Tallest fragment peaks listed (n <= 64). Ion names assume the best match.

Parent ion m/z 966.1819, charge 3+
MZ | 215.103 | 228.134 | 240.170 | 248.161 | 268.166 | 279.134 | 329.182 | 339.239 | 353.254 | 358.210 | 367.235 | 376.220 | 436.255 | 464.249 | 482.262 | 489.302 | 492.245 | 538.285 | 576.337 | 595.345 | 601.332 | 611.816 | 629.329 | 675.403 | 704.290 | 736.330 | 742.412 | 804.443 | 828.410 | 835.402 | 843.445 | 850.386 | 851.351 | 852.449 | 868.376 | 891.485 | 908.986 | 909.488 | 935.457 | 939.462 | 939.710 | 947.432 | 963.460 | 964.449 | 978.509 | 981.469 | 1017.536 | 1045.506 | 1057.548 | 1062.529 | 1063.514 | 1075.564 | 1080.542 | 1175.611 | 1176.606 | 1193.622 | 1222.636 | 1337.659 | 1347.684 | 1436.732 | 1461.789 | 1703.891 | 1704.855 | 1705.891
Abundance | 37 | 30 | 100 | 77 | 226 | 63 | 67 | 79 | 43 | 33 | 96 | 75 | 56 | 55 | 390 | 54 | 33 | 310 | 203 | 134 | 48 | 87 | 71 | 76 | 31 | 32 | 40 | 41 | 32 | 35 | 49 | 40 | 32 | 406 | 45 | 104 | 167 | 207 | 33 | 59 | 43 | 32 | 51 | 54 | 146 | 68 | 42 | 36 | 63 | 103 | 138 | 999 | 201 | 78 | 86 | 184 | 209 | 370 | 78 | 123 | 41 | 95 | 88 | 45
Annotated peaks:
248.161 y2
376.220 y3
489.302 y4
576.337 y5
675.403 y6
804.443 y7
891.485 y8
978.509 y9
1075.564 y10
538.285 y10^2
1222.636 y11
611.816 y11^2
1337.659 y12
1436.732 y13
1703.891 y16
852.449 y16^2
908.986 y17^2
228.134 b3
329.182 b4
492.245 b5
868.376 b8
981.469 b9
1080.542 b10
1193.622 b11
1347.684 b13
358.210 y3-18
1057.548 y10-18
843.445 y16-18^2
704.290 b7-17
850.386 b8-18
851.351 b8-17
963.460 b9-18
964.449 b9-17
1062.529 b10-18
1063.514 b10-17
1175.611 b11-18
1176.606 b11-17
464.249 a5
215.103 int VD
268.166 int LPG
367.235 int VLPG
482.262 int PGLVD
629.329 int PGLVDF
909.488 y17^2 13C
Interpretation: GGLTYNDFLVLPGLVDFPSSEVSLQTK (90%)
Mods: none
Monoisotopic mass: 2895.4906 Da
Precursor error: +11.5 ppm
Matched intensity: 85%
Bonds covered: 20 of 26
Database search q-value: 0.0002
Taxon: Saccharomyces cerevisiae

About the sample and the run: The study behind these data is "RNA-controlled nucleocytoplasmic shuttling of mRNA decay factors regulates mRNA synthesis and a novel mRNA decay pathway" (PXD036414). Sampled organism(s): Saccharomyces cerevisiae. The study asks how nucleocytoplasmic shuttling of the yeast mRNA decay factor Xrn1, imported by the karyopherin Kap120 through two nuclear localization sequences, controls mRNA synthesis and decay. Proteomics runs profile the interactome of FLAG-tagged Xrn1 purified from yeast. Conditions of this sample: treatment: anti-FLAG pull-down (bait Xrn1-FLAG); extract: SDS-PAGE in-gel tryptic digest. For digestion, trypsin was used. The measurements used Q Exactive as the mass spectrometer and HCD for fragmentation.